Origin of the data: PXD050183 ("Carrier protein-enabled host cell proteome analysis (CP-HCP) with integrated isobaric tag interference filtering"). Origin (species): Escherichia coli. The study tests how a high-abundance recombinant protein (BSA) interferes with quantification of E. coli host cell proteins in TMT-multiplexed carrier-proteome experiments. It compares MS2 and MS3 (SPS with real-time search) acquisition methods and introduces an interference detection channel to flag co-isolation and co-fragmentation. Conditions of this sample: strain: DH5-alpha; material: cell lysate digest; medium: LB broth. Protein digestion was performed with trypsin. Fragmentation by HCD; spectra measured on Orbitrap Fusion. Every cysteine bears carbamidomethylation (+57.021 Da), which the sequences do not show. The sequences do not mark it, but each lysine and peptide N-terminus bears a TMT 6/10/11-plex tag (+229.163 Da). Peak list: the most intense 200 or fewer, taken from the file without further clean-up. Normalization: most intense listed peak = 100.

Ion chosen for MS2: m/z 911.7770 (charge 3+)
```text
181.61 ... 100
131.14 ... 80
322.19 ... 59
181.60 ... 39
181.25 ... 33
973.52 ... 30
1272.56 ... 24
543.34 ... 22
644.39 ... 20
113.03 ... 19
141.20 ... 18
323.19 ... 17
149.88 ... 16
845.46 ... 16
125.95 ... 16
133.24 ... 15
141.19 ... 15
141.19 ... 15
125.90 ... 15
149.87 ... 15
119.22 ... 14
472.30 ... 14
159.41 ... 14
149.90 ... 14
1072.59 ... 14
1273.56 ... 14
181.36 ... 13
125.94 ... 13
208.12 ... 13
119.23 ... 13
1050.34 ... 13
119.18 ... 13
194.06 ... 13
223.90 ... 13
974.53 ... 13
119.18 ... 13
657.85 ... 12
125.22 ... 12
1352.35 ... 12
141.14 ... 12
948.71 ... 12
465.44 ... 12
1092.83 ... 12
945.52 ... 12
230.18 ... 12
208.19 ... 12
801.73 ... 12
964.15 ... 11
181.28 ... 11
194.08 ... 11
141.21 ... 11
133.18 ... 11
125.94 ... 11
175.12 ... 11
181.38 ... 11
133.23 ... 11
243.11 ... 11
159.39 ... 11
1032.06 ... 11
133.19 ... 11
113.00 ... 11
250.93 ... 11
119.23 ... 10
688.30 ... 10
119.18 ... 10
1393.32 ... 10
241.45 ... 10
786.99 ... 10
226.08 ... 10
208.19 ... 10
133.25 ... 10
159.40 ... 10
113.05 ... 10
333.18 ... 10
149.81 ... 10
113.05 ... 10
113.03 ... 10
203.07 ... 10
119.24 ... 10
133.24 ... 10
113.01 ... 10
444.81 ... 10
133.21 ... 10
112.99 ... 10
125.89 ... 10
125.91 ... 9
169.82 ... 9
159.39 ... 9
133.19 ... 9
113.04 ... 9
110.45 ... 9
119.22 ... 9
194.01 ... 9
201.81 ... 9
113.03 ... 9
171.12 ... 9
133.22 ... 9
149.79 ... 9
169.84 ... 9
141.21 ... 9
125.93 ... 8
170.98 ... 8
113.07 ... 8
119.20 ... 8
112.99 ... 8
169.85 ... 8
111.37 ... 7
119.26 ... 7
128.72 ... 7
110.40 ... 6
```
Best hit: IEATSNQVNQFGGYTGMTPADFR, highly likely
Formula: C116[13C]4H182N31[15N]O39S
Theoretical neutral mass: 2732.3067 Da
Precursor error: +0.9 ppm
Explained intensity: 23%
Cleavages seen: 9 of 22
Measured neutral mass: 2732.309 Da
Peak annotations: 131.14 -> tag reporter, 322.19 -> y2, 973.52 -> b7, 1272.56 -> y12, 543.34 -> b3, 644.39 -> b4, 323.19 -> y2+i, 845.46 -> b6, 472.30 -> b2, 1072.59 -> b8, 1273.56 -> y12+i, 974.53 -> b7+i, 945.52 -> a7, 175.12 -> y1